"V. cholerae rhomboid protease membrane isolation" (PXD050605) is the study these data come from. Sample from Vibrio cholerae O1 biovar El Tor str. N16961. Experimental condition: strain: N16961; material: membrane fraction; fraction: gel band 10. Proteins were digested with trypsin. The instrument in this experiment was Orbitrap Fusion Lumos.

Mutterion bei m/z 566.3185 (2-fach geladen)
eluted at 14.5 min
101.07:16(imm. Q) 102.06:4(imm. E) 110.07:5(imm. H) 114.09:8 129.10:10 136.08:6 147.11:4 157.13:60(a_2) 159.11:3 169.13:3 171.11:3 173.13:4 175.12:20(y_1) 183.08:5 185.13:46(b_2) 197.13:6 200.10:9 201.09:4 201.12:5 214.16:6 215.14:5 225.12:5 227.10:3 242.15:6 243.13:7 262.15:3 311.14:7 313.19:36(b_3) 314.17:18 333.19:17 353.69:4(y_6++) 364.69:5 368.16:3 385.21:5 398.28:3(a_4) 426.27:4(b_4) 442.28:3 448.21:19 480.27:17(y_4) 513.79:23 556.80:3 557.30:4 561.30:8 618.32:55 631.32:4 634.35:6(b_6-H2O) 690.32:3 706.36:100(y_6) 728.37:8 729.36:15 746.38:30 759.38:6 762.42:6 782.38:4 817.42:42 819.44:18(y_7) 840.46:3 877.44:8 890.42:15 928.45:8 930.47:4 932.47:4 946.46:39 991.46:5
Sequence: LAQLPEPAHR
ID confidence: 0.99
Mods: none | Formula: C50H82N16O14 | Intensity explained: 41% | Bonds covered: 5 of 9 | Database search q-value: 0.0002 | From protein: Phospholipid/glycerol acyltransferase domain-containing protein (VC_A0921, Q9KL28) | Position in protein: 349-358 | Taxon: Vibrio cholerae | Measured neutral mass: 1130.622 Da | Order not shown by the fragments: L1-A2, P5-E6, P7-H9
Likely interfering peptide: ALEAQGIDASR, 2+, precursor 565.79. Ions: y_2 262.15, b_3 314.17, y_3 333.19, b_4 385.21, y_4 448.21, y_5 561.30, y_6 618.32, y_7 746.38, y_8 817.42, y_9 946.46